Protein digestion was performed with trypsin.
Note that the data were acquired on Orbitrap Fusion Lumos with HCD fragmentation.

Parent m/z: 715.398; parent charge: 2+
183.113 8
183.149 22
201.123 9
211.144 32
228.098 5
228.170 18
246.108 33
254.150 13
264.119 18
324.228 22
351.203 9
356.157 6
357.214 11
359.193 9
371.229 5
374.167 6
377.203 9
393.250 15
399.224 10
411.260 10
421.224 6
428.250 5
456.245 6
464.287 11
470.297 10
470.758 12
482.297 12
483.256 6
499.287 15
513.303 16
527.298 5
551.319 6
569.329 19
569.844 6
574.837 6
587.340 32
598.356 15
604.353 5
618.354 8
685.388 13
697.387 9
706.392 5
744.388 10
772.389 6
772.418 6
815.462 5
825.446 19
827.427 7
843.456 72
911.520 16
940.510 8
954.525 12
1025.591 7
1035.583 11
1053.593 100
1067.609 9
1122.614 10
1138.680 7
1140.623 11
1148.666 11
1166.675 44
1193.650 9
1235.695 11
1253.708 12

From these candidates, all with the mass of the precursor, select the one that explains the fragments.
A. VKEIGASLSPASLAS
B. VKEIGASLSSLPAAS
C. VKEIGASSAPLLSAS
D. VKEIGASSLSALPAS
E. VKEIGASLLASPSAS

The answer is VKEIGASSAPLLSAS, option C.

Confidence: 99%
Identified fragments: 183.113 [internal LS-H2O]; 201.123 [internal LS]; 211.144 [b2-NH3]; 228.170 [b2]; 246.108 [y3-H2O]; 264.119 [y3]; 324.228 [internal PLL]; 357.214 [b3]; 359.193 [y4-H2O]; 371.229 [internal KEI]; 377.203 [y4]; 411.260 [internal PLLS]; 428.250 [internal KEIG]; 470.297 [b4]; 470.758 [b10++]; 482.297 [internal PLLSA]; 527.298 [b11++]; 569.329 [y6-H2O]; 574.837 [b12-H2O++]; 587.340 [y6]; 598.356 [b6]; 618.354 [b13-H2O++]; 685.388 [b7]; 706.392 [parent-H2O++]; 772.418 [b8]; 815.462 [a9]; 825.446 [b9-H2O]; 843.456 [b9]; 940.510 [b10]; 1035.583 [b11-H2O]; 1053.593 [b11]; 1138.680 [a12]; 1148.666 [b12-H2O]; 1166.675 [b12]; 1235.695 [b13-H2O]; 1253.708 [b13]